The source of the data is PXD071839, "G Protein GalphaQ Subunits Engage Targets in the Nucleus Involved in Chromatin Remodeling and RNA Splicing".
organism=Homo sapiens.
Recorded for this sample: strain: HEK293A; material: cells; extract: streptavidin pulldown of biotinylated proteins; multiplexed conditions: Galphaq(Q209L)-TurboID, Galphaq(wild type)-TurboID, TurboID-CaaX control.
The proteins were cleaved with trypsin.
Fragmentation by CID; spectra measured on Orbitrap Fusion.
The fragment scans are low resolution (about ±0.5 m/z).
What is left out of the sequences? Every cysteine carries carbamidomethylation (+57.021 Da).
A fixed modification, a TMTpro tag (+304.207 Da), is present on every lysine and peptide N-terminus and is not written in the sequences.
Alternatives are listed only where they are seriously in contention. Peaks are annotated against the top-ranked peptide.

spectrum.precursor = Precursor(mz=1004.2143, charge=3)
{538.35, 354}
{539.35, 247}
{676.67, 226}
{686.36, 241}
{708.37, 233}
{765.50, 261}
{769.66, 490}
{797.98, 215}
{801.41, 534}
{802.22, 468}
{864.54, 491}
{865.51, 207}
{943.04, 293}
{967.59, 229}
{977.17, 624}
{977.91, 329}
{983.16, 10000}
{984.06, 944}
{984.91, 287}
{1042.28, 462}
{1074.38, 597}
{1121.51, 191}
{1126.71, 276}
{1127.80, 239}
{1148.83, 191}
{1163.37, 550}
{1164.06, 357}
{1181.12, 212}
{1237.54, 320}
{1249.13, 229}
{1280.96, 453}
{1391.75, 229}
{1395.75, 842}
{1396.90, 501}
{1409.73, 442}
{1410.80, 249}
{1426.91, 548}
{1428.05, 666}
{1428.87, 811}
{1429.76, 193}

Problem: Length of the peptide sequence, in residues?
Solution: Peptide length = 19 residues.

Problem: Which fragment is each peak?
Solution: 538.35 (y2), 686.36 (b3), 765.50 (y4), 801.41 (b9++), 864.54 (y5), 865.51 (y5 isotope), 943.04 (b12++), 1126.71 (y7), 1127.80 (y7 isotope), 1163.37 (y16++), 1391.75 (y10-H2O), 1409.73 (y10), 1410.80 (y10 isotope)

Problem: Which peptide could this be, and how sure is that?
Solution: {"FSM(+15.99)PSLKGEGPEFDVNLSK": 0.99}

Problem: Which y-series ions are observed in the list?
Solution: y2, y4, y5, y7, y10 and y16.

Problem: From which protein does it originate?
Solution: Neuroblast differentiation-associated protein AHNAK (AHNAK, Q09666), residues 1006 to 1024.

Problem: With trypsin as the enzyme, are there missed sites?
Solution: Cleavage did not occur after K7; the total is 1.